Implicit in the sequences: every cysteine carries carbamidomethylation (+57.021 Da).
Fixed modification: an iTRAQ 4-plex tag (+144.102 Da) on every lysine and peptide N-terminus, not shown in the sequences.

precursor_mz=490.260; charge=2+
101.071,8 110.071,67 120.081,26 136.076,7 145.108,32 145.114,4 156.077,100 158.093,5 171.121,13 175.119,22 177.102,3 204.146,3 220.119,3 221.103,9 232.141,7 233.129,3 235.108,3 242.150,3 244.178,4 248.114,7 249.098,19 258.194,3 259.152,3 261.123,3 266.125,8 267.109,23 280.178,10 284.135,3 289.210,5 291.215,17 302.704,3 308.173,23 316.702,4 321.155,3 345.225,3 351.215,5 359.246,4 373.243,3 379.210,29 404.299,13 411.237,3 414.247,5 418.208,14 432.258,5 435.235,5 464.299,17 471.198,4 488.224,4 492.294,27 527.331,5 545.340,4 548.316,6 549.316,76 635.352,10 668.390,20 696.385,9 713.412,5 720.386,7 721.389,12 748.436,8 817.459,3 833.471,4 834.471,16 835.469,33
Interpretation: YALGFQH
Confidence: confident
PTMs: only the fixed ones
Explained intensity: 62%
Bonds covered: 6 of 6
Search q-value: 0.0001
Protein match: A-kinase anchor protein 4 (Akap4, Q60662)
Location: 121-127
Species: Mus musculus
Observed mass: 978.505 Da
Termini: one end was not made by the enzyme
Order taken from the database: none
Fragment matches:
* 101.071 = immonium Q
* 110.071 = immonium H
* 120.081 = immonium F
* 136.076 = immonium Y
* 145.108 = cleaved tag
* 156.077 = y(1)
* 242.150 = ALG internal
* 266.125 = y(2)-H2O
* 267.109 = y(2)-NH3
* 280.178 = a(1)
* 284.135 = y(2)
* 308.173 = b(1)
* 351.215 = a(2)
* 379.210 = b(2)
* 464.299 = a(3)
* 471.198 = y(4)-NH3
* 488.224 = y(4)
* 492.294 = b(3)
* 549.316 = b(4)
* 668.390 = a(5)
* 696.385 = b(5)

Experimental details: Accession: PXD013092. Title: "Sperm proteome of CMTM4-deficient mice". Biological source: Mus musculus. Experimental condition: material: sperm; itraq mix: Cmtm4 knockout and wild type. Enzyme used for proteolysis: trypsin. The instrument was Q Exactive.